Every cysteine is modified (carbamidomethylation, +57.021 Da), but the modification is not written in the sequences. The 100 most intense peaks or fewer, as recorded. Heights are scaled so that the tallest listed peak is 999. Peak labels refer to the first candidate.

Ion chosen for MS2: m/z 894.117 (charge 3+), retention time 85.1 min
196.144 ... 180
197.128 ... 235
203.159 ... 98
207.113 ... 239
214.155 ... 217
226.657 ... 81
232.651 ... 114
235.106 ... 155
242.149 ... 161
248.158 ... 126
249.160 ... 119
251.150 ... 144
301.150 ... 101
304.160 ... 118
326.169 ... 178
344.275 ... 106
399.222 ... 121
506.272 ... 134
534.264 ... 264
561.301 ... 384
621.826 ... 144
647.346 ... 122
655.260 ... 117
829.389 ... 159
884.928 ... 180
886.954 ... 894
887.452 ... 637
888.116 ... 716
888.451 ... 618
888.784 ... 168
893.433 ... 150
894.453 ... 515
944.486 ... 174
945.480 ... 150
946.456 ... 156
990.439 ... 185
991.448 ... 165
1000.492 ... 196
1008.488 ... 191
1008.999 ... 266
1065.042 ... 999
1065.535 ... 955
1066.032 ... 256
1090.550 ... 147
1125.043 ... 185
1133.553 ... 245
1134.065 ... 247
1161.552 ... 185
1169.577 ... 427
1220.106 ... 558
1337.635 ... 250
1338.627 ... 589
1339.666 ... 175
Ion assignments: a2 at 214.155, b2 at 242.149, internal-HL at 251.150, y2 at 304.160, b3-NH3 at 326.169, b5-NH3 at 534.264, y5 at 561.301, b6-NH3 at 647.346, y15^2+ at 886.954, y15^2+ 13C at 887.452, prec-NH3^3+ at 888.116, prec-NH3^3+ 13C at 888.451, prec-NH3^3+ 13C2 at 888.784, y8 at 946.456, y17^2+ at 1008.488, y17^2+ 13C at 1008.999, y18^2+ at 1065.042, y18^2+ 13C at 1065.535, y18^2+ 13C2 at 1066.032, y19-NH3^2+ at 1125.043, y19^2+ at 1133.553, y10 at 1161.552
Peptide call: QLTAHLQDVNRELTNQQEASVER isolated at M+1 (very likely); alternatively Q[+0.9840]LTAHLQDVNRELTNQQEASVER (long shot)
Modifications: none
Formula: C110H183N37O41
Calculated mass: 2678.3372 Da
Matched intensity: 56%
Residues whose order the peaks leave open: Q1-L2, T3-A4, Q7-D8, V9-L13, T14-N15, Q16-E18, A19-V21, E22-R23

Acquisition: The biological source of the sample is Homo sapiens. Recorded for this sample: material: colon mucosa biopsy; clinical group: rheumatoid arthritis, gastrointestinal healthy; method: label-free LC-MS/MS, Q Exactive Plus, positive DDA. Digestion of the proteins employed trypsin. Precursor fragmentation: HCD.